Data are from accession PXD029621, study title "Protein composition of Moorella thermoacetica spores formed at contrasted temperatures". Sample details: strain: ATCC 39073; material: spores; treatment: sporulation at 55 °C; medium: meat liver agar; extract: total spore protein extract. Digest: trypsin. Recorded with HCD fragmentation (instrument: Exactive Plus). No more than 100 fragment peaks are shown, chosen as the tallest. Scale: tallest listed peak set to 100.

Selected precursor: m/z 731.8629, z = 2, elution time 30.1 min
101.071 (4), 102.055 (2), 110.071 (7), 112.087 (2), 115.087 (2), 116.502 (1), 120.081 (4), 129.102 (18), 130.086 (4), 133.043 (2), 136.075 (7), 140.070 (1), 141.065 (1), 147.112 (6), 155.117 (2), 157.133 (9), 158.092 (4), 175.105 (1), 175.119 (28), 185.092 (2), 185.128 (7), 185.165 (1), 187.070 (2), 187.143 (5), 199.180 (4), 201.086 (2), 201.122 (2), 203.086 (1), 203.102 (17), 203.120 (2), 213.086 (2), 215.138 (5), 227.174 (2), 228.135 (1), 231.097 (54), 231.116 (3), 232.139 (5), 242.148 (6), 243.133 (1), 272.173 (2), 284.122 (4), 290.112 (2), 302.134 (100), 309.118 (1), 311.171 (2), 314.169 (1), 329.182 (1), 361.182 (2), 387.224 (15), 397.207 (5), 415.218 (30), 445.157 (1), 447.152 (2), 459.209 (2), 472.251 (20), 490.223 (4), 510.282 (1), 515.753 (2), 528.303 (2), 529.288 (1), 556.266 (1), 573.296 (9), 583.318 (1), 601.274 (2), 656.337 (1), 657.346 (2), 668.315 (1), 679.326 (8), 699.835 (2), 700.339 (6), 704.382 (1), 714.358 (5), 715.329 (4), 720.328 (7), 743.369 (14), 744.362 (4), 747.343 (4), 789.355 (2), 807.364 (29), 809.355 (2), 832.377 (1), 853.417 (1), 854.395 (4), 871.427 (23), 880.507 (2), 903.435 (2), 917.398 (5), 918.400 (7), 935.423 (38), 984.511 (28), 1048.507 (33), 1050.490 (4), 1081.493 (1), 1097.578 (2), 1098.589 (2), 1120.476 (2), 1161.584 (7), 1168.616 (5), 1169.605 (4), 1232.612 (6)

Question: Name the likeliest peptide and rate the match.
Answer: TEAIIQSM[Oxidation]TPAER - 0.99

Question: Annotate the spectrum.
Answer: imm. Q at 101.07 | imm. E at 102.06 | imm. R-NH3 at 112.09 | internal-AI-CO at 157.13 | y1-NH3 at 158.09 | y1 at 175.12 | internal-AI at 185.13 | internal-II-CO at 199.18 | internal-EA at 201.09 | a2 at 203.10 | b2-H2O at 213.09 | internal-II at 227.17 | b2 at 231.10 | internal-IQ at 242.15 | b3-H2O at 284.12 | b3 at 302.13 | internal-IQS-H2O at 311.17 | internal-EAI at 314.17 | internal-IQS at 329.18 | a4 at 387.22 | b4-H2O at 397.21 | b4 at 415.22 | y8-H2O++ at 459.21 | y4 at 472.25 | y9-H2O++ at 515.75 | b5 at 528.30 | y5-NH3 at 556.27 | y5 at 573.30 | y6-CH4SO at 656.34 | y6 at 720.33 | y7-CH4SO at 743.37 | y7-H2O at 789.36 | y7 at 807.36 | y8-CH4SO at 871.43 | y8-NH3 at 918.40 | y8 at 935.42 | y9-CH4SO at 984.51 | y9 at 1048.51 | y10 at 1161.58